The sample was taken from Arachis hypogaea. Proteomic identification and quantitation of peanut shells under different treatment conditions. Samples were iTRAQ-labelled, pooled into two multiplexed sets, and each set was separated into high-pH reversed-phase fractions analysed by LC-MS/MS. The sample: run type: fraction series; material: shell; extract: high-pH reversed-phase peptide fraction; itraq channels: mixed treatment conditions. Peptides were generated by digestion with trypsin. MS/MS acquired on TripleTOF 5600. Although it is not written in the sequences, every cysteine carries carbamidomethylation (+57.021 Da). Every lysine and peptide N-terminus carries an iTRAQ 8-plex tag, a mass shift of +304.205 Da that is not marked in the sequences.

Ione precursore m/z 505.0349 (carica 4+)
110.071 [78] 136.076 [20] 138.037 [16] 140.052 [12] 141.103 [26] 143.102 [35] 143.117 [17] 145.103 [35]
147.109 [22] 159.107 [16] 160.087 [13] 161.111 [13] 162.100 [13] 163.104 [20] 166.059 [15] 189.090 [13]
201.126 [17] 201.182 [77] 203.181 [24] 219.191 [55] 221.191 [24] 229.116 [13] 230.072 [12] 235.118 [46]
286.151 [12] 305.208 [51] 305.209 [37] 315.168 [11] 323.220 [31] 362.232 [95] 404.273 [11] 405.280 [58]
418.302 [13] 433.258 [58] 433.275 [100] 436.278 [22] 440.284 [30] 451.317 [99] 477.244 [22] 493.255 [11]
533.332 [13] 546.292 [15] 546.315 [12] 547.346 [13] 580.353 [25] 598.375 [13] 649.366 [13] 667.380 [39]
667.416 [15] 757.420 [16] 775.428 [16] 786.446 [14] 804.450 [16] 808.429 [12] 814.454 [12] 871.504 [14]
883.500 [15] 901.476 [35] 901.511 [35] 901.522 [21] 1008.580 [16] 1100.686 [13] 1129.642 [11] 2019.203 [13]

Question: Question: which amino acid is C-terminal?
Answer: It is lysine (K).

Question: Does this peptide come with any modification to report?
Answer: Nope.

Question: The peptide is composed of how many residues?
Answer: 14 amino acid residues.

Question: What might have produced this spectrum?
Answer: GALDGGLDIPHSEK (confidence 99%)

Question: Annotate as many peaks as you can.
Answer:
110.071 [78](H immonium) 136.076 [20](none) 138.037 [16](none) 140.052 [12](none) 141.103 [26](none) 143.102 [35](none) 143.117 [17](none) 145.103 [35](none)
147.109 [22](none) 159.107 [16](none) 160.087 [13](none) 161.111 [13](none) 162.100 [13](none) 163.104 [20](none) 166.059 [15](none) 189.090 [13](none)
201.126 [17](none) 201.182 [77](none) 203.181 [24](none) 219.191 [55](none) 221.191 [24](none) 229.116 [13](none) 230.072 [12](none) 235.118 [46](none)
286.151 [12](none) 305.208 [51](none) 305.209 [37](intact tag) 315.168 [11](none) 323.220 [31](none) 362.232 [95](b(1)) 404.273 [11](none) 405.280 [58](a(2))
418.302 [13](none) 433.258 [58](none) 433.275 [100](b(2)) 436.278 [22](none) 440.284 [30](none) 451.317 [99](y(1)) 477.244 [22](none) 493.255 [11](none)
533.332 [13](none) 546.292 [15](none) 546.315 [12](none) 547.346 [13](none) 580.353 [25](y(2)) 598.375 [13](none) 649.366 [13](none) 667.380 [39](y(3))
667.416 [15](none) 757.420 [16](b(6)-18) 775.428 [16](b(6)) 786.446 [14](y(4)-18) 804.450 [16](y(4)) 808.429 [12](none) 814.454 [12](none) 871.504 [14](none)
883.500 [15](y(5)-18) 901.476 [35](none) 901.511 [35](y(5)) 901.522 [21](none) 1008.580 [16](none) 1100.686 [13](none) 1129.642 [11](none) 2019.203 [13](none)

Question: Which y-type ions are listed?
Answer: y1, y2, y3, y4 and y5.

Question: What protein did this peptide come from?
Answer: Large ribosomal subunit protein uL18 C-terminal eukaryotes domain-containing protein (Ahy_A09g046215, A0A445BP56), residues 170 to 183 (shared; other genes: 3).

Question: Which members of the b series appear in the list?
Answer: b1, b2 and b6.